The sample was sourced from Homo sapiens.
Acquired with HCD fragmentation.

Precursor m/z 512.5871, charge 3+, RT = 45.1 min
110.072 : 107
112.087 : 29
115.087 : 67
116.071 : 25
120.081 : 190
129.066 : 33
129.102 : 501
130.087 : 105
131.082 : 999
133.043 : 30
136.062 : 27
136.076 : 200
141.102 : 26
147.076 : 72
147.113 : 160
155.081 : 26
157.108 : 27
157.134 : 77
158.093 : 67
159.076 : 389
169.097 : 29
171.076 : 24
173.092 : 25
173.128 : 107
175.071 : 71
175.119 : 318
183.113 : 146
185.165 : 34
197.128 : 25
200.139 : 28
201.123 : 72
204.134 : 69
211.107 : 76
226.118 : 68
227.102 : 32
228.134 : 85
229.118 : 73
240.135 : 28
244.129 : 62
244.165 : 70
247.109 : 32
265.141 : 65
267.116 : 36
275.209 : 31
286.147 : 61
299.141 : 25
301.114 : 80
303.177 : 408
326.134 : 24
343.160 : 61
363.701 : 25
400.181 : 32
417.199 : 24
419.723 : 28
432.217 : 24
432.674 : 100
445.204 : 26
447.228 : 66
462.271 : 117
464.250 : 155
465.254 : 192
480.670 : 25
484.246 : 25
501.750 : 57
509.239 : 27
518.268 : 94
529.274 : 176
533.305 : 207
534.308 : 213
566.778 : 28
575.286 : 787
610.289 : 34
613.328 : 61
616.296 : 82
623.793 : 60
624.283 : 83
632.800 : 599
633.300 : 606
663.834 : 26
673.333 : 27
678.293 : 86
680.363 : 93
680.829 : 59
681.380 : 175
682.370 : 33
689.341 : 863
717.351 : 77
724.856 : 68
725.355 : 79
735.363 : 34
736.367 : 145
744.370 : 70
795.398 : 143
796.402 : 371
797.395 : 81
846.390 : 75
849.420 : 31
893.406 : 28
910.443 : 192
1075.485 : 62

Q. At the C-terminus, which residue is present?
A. It is arginine (R).

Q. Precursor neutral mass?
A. Using (m/z − 1.00728) × 3, the mass is 1534.739 Da.

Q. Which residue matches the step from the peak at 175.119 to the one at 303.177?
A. The match is glutamine (Q): gap 128.058, residue mass 128.059.

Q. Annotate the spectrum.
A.
- y1, 175.119
- y2, 303.177
- y3, 432.217
- y4, 529.274
- y4^2, 265.141
- y5, 616.296
- y6, 717.351
- y7, 846.390
- y8^2, 501.750
- y9^2, 575.286
- y10^2, 632.800
- y11^2, 689.341
- y12^2, 724.856
- b2, 159.076
- y1-H2O, 157.108
- y1-NH3, 158.093
- y2-NH3, 286.147
- y9-NH3^2, 566.778
- y10-H2O^2, 623.793
- y10-NH3^2, 624.283
- y11-NH3^2, 680.829
- b6-NH3, 673.333
- a2, 131.082
- a3, 244.165
- internal LN[Deamidated]-CO, 201.123
- internal PE, 227.102
- internal LN[Deamidated], 229.118
- immonium R-NH3, 112.087
- immonium F, 120.081
- y10^2 iso1, 633.300
- y12^2 iso1, 725.355

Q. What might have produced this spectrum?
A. SALN[Deamidated]FRETSPEQR, 99%

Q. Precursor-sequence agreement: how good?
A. Calc. m/z 512.5865, error +1.2 ppm.